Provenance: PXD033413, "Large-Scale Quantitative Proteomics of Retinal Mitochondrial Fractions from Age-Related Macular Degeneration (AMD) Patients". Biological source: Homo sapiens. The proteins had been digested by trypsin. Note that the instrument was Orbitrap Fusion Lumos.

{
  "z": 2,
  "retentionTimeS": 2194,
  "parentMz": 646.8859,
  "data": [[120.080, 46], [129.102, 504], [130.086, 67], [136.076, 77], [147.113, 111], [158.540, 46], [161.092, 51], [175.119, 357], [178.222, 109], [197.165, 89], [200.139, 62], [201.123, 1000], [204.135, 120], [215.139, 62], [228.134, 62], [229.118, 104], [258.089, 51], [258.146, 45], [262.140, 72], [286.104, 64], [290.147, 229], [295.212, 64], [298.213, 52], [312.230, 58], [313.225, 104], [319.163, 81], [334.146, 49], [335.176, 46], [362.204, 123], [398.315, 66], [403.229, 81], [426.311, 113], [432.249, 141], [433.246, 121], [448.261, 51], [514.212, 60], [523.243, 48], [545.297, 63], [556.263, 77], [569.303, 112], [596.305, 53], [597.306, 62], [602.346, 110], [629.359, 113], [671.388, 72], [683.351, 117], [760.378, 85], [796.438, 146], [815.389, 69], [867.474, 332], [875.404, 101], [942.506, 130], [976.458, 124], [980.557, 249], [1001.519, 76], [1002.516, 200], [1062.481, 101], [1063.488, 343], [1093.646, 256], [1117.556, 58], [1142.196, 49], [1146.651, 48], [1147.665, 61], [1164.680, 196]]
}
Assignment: KALLALNHGLDK 99%
Elemental formula: C58H101N17O16; Matched intensity: 36%; Bonds covered: 10 of 11; Protein: Stromal interaction molecule 1 (STIM1, Q13586); Position in protein: 581-592; Species: Homo sapiens; Order taken from the database: G9-L10
Annotated peaks: 129.10 [y1-H2O] | 130.09 [y1-NH3] | 147.11 [y1] | 200.14 [b2] | 262.14 [y2] | 295.21 [b3-H2O] | 298.21 [internal ALL] | 313.23 [b3] | 398.32 [a4] | 426.31 [b4] | 432.25 [y4] | 569.30 [y5] | 683.35 [y6] | 796.44 [y7] | 867.47 [y8] | 980.56 [y9] | 1093.65 [y10] | 1146.65 [b11] | 1147.67 [y11-NH3] | 1164.68 [y11]